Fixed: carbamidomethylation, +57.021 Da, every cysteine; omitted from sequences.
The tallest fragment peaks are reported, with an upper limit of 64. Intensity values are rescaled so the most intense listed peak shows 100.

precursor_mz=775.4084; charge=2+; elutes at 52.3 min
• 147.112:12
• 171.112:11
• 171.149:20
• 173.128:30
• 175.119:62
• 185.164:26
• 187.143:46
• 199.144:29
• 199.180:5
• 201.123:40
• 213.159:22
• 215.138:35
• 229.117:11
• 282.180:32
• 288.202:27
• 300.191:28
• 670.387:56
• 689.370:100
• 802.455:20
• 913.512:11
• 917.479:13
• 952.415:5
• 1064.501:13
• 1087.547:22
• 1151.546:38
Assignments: 175.119 -> y1, 689.370 -> y6, 802.455 -> y7, 917.479 -> y8, 1151.546 -> y10, 199.144 -> b2, 300.191 -> b3, 282.180 -> b3-H2O, 1087.547 -> b10-H2O, 171.149 -> a2, 173.128 -> VT-CO internal, 201.123 -> VT internal, 229.117 -> DL internal
Sequences that fit:
* VVTVSM[Oxidation]DLPFAQAR	confident
Mods: oxidation on M6; Formula: C68H112N18O21S; Theoretical neutral mass: 1548.7970 Da; Matched intensity: 62%; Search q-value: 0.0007; Precursor neutral mass: 1548.802 Da; Order taken from the database: S5-M6, P9-A13

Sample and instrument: The proteins were cleaved with trypsin. Data were collected on Q Exactive HF.